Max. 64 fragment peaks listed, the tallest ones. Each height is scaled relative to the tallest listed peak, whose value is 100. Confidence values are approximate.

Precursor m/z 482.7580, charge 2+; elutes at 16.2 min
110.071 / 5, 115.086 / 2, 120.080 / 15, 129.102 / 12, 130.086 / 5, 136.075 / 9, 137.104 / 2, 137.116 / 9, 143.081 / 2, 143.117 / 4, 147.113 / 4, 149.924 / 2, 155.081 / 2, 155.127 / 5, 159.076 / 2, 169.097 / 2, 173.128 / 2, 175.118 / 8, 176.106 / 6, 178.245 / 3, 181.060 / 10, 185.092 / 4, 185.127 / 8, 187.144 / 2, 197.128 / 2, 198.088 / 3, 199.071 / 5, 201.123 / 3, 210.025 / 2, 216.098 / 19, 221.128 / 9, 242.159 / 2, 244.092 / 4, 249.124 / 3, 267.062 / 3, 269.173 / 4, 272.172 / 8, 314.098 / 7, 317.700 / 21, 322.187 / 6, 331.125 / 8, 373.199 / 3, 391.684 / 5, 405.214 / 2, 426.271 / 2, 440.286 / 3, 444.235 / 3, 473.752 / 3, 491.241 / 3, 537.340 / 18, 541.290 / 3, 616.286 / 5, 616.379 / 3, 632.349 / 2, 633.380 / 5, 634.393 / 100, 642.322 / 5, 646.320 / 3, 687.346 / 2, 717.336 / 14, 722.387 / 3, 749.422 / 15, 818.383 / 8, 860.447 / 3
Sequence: SQDPPALAR(+10.01)
Confidence in the match: 0.99
Competing matches: nothing close
Monoisotopic mass: 963.5013 Da
Bonds covered: 5 of 8
Protein match: Zinc finger protein 185 (ZNF185, O15231)
Precursor neutral mass: 963.501 Da
Order not fixed by the main ion series: S1-Q2, A6-A8
Fragment matches:
internal PA	169.097
y1	185.127
b2-H2O	198.088
b2-NH3	199.071
b2	216.098
internal QD	244.092
y5++	269.173
b3-NH3	314.098
y6++	317.700
b3	331.125
y4	440.286
p-H2O++	473.752
y5	537.340
y6	634.393
y7	749.422
y8-NH3	860.447

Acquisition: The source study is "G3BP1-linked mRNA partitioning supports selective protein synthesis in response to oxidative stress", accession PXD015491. Source organism: Homo sapiens. Experimental condition: strain: PC-3; material: cells; extract: streptavidin pull-down of APEX-biotinylated proteins; silac mix: light empty-vector APEX control and heavy APEX-G3BP1. The peptides result from digestion with trypsin. Fragmentation was carried out by HCD, with Orbitrap Fusion Lumos as the instrument.